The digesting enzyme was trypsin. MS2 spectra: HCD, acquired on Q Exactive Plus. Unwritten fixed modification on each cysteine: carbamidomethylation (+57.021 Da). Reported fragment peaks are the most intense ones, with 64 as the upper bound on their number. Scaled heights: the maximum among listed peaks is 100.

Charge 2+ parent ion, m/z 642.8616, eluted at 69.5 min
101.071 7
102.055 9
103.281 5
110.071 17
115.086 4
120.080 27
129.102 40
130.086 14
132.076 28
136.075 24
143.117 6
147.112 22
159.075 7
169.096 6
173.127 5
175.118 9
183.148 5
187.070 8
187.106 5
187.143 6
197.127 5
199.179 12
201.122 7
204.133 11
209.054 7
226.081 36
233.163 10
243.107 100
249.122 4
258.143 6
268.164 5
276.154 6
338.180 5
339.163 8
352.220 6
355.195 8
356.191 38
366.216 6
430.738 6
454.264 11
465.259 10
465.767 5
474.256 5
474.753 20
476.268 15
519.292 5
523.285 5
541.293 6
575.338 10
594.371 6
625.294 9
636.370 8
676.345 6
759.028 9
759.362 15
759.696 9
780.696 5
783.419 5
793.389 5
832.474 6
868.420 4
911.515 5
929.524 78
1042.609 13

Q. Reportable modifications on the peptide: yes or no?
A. No modification to report.

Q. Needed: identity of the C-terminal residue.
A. It is lysine (K).

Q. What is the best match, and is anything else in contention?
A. NQLPGTVVSIEK [0.99]

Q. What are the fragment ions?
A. 101.07 imm(Q), 102.06 imm(E), 129.10 y_1-H2O+, 130.09 y_1-NH3+, 147.11 y_1+, 159.08 internal GT, 169.10 internal VS-H2O, 173.13 internal TV-CO, 187.11 internal VS, 201.12 internal TV, 226.08 b_2-NH3+, 243.11 b_2+, 258.14 y_2-H2O+, 268.16 internal LPG, 276.15 y_2+, 338.18 b_3-H2O+, 339.16 b_3-NH3+, 355.20 internal PGTV, 356.19 b_3+, 454.26 internal PGTVV, 476.27 y_4+, 541.29 internal PGTVVS, 575.34 y_5+, 832.47 y_8+, 911.52 y_9-H2O+, 929.52 y_9+, 1042.61 y_10+

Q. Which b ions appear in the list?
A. b2 and b3.

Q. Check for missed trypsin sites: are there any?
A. None present.